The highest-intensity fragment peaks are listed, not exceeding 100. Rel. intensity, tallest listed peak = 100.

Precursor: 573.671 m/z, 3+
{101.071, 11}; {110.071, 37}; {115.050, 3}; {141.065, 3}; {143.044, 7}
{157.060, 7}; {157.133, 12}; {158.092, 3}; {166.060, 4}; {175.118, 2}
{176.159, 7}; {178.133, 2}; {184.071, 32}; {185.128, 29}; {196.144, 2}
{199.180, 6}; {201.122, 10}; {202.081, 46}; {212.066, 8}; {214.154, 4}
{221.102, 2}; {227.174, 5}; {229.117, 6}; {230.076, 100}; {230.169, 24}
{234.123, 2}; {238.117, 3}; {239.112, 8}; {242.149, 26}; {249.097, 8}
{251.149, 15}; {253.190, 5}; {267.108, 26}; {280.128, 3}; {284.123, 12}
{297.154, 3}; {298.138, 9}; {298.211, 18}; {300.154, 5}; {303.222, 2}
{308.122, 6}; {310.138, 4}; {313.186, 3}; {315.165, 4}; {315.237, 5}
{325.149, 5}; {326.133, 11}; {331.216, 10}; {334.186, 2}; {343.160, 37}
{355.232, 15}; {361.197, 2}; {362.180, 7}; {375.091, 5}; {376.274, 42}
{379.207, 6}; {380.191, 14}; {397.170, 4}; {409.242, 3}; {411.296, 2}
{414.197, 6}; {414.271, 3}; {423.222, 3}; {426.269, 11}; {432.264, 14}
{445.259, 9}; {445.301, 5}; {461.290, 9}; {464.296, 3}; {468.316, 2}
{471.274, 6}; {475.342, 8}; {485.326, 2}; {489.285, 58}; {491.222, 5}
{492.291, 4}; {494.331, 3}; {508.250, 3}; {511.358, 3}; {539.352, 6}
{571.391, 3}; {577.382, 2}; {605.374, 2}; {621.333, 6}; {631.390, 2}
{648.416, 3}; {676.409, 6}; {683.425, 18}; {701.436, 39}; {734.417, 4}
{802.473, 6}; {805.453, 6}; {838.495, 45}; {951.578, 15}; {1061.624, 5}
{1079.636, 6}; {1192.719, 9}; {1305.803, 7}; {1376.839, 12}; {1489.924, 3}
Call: NDIALLQLHEPVK(+229.16)
Estimated probability: 0.99
Molecular formula: C75[13C]4H132N19[15N]O22
Monoisotopic mass: 1717.9930 Da
Matched intensity: 70%
Cleavages seen: 10 of 12
Source protein: Peptidase S1 domain-containing protein (NEMVEDRAFT_v1g105779, A7S5Y0)
Residues: 90-102
Residues the ladder does not order: N1-D2, E10-P11
Fragment ions: y1+ at 376.274, y2+ at 475.342, y4+ at 701.436, y5+ at 838.495, y6+ at 951.578, y7+ at 1079.636, y8+ at 1192.719, y9+ at 1305.803, y10+ at 1376.839, y11+ at 1489.924, b2+ at 230.076, b3+ at 343.160, b4+ at 414.197, y4-H2O+ at 683.425, y7-H2O+ at 1061.624, b2-H2O+ at 212.066, b3-H2O+ at 325.149, b3-NH3+ at 326.133, b4-NH3+ at 397.170, a2+ at 202.081, a3+ at 315.165, internal IA-CO at 157.133, internal IA at 185.128, internal LL-CO at 199.180, internal DI-CO at 201.122, internal LQ-CO at 214.154, internal LL at 227.174, internal DI at 229.117, internal HE-CO at 239.112, internal LQ at 242.149, internal HE-H2O at 249.097, internal LH at 251.149, internal HE at 267.108, internal IAL at 298.211, internal DIA at 300.154, internal LLQ at 355.232, internal LHE-H2O at 362.180, internal QLH at 379.207, internal LHE at 380.191, internal IALL at 411.296, internal ALLQ at 426.269, internal LLQL at 468.316, internal LQLH at 492.291, internal QLHE at 508.250, imm Q at 101.071, imm H at 110.071, tag ion at 230.169

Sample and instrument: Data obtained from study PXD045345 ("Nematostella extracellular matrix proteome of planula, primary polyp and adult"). Derived from Nematostella vectensis. Sample details: material: decellularized mesoglea (extracellular matrix). The peptides result from digestion with trypsin. Which instrument? Q Exactive.